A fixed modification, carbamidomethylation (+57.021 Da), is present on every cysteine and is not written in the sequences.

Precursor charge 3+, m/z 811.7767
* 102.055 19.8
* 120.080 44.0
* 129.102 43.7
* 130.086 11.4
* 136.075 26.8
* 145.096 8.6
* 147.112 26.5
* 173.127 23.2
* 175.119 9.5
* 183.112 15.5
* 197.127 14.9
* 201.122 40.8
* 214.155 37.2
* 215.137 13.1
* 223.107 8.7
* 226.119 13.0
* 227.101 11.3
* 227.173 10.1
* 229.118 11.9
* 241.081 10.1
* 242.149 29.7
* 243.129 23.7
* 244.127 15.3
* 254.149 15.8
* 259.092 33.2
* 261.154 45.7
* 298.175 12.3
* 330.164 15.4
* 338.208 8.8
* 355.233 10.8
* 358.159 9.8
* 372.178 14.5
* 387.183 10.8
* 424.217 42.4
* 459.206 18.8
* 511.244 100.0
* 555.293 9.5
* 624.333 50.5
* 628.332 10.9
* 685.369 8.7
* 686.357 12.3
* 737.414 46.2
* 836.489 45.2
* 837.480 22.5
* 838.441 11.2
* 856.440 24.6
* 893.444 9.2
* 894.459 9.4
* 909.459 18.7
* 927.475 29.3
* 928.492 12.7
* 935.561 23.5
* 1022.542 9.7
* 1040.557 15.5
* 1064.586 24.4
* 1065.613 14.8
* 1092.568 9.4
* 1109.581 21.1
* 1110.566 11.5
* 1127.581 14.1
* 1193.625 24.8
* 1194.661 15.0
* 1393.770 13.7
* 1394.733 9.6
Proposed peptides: {"QILGTDLDALSLEEVVLLSYNK": 0.99}
Mods: none | Calculated monoisotopic mass: 2432.3050 Da | Precursor error: +1.3 ppm | Matched intensity: 77% | Bond coverage: 17 of 21 | Residues whose order the peaks leave open: Q1-I2, G4-D6, L7-D8
Identified fragments:
* 102.055 19.8 <immonium E>
* 120.080 44.0 <unassigned>
* 129.102 43.7 <y(1)-H2O>
* 130.086 11.4 <y(1)-NH3>
* 136.075 26.8 <immonium Y>
* 145.096 8.6 <unassigned>
* 147.112 26.5 <y(1)>
* 173.127 23.2 <internal LS-CO>
* 175.119 9.5 <unassigned>
* 183.112 15.5 <internal LS-H2O>
* 197.127 14.9 <unassigned>
* 201.122 40.8 <internal LS>
* 214.155 37.2 <a(2)>
* 215.137 13.1 <unassigned>
* 223.107 8.7 <unassigned>
* 226.119 13.0 <unassigned>
* 227.101 11.3 <unassigned>
* 227.173 10.1 <internal IL>
* 229.118 11.9 <internal DL>
* 241.081 10.1 <internal EE-H2O>
* 242.149 29.7 <b(2)>
* 243.129 23.7 <unassigned>
* 244.127 15.3 <y(2)-NH3>
* 254.149 15.8 <unassigned>
* 259.092 33.2 <internal EE>
* 261.154 45.7 <y(2)>
* 298.175 12.3 <unassigned>
* 330.164 15.4 <internal TDL>
* 338.208 8.8 <b(3)-NH3>
* 355.233 10.8 <b(3)>
* 358.159 9.8 <internal EEV>
* 372.178 14.5 <internal LEE>
* 387.183 10.8 <internal LGTD>
* 424.217 42.4 <y(3)>
* 459.206 18.8 <internal SLEE>
* 511.244 100.0 <y(4)>
* 555.293 9.5 <unassigned>
* 624.333 50.5 <y(5)>
* 628.332 10.9 <b(6)>
* 685.369 8.7 <unassigned>
* 686.357 12.3 <unassigned>
* 737.414 46.2 <y(6)>
* 836.489 45.2 <y(7)>
* 837.480 22.5 <unassigned>
* 838.441 11.2 <b(8)-H2O>
* 856.440 24.6 <b(8)>
* 893.444 9.2 <unassigned>
* 894.459 9.4 <unassigned>
* 909.459 18.7 <b(9)-H2O>
* 927.475 29.3 <b(9)>
* 928.492 12.7 <unassigned>
* 935.561 23.5 <y(8)>
* 1022.542 9.7 <b(10)-H2O>
* 1040.557 15.5 <b(10)>
* 1064.586 24.4 <y(9)>
* 1065.613 14.8 <unassigned>
* 1092.568 9.4 <unassigned>
* 1109.581 21.1 <b(11)-H2O>
* 1110.566 11.5 <b(11)-NH3>
* 1127.581 14.1 <b(11)>
* 1193.625 24.8 <y(10)>
* 1194.661 15.0 <unassigned>
* 1393.770 13.7 <y(12)>
* 1394.733 9.6 <unassigned>

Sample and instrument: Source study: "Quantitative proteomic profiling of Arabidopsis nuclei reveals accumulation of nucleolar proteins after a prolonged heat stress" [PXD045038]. Sample from Arabidopsis thaliana. Sample conditions: strain: Col-0; material: seedling nuclei; time: 15-day-old seedlings; medium: MS medium with 1% sucrose; extract: nuclear protein extract. Cleaved with trypsin. MS used: Q Exactive Plus.